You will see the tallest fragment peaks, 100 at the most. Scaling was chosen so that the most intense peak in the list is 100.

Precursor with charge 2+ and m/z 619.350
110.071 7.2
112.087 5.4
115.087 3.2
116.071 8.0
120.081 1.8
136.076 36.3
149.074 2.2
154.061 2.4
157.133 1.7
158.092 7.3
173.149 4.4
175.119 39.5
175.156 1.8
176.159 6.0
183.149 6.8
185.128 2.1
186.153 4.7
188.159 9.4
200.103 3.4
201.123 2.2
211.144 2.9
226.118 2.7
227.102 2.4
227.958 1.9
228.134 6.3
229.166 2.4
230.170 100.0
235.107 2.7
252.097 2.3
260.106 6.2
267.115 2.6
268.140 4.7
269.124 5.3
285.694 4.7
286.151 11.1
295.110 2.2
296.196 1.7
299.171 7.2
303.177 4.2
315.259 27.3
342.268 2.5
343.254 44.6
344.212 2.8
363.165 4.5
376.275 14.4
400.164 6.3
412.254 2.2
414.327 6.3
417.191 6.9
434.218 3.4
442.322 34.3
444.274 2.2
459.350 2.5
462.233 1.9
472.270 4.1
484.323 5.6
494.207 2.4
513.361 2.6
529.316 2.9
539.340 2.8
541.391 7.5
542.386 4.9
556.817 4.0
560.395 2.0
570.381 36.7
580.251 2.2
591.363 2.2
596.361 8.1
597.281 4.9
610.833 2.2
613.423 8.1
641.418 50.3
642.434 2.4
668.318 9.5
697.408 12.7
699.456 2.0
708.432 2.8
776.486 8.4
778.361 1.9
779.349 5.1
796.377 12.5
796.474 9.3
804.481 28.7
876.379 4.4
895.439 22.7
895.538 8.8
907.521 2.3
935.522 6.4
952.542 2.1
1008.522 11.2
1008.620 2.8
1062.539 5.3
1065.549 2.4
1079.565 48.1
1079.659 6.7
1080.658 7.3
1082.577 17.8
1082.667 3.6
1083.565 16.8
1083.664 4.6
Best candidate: (tmt)-LVQAYMQR (very high)
Modifications: a TMT 6/10/11-plex tag on the N-terminus | Molecular formula: C52[13C]4H93N14[15N]O14S | Theoretical neutral mass: 1236.6852 Da | Matched intensity: 62% | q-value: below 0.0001 | Protein: Vitellogenin-1 (Yp1, P02843) | Residues: 147-154 | Taxon: Drosophila melanogaster | Neutral mass: 1236.685 Da | Residues the ladder does not order: none
Annotation: y1 at 175.119 | y2 at 303.177 | y3 at 434.218 | y4 at 597.281 | y5 at 668.318 | y6 at 796.377 | y7 at 895.439 | b1 at 343.254 | b2 at 442.322 | b3 at 570.381 | b4 at 641.418 | b5 at 804.481 | b6 at 935.522 | y1-NH3 at 158.092 | y2-NH3 at 286.151 | y3-NH3 at 417.191 | y4-NH3 at 580.251 | y6-NH3 at 779.349 | a1 at 315.259 | a2 at 414.327 | a3 at 542.386 | a4 at 613.423 | a5 at 776.486 | a6 at 907.521 | precursor-NH3^2 at 610.833 | int(QA) at 200.103 | int(VQ) at 228.134 | int(AY) at 235.107 | int(MQ) at 260.106 | int(YM-CO) at 267.115 | int(YM) at 295.110 | int(VQA) at 299.171 | int(QAY) at 363.165 | int(VQAY) at 462.233 | int(QAYM) at 494.207 | imm R-NH3 at 112.087 | imm Y at 136.076 | whole tag at 230.170

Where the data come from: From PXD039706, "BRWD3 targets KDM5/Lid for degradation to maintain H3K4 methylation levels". This one is from Drosophila melanogaster. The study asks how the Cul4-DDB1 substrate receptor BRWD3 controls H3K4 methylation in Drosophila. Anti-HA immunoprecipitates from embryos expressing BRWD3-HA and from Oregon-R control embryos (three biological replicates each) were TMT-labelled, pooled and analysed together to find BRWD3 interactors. Experimental condition: material: embryos; time: 18-24 h after egg laying; extract: anti-HA immunoprecipitation; mixed conditions: BRWD3-HA IP and Oregon-R control IP, 3 replicates each. For digestion, trypsin was used. Acquisition: HCD on Orbitrap Fusion.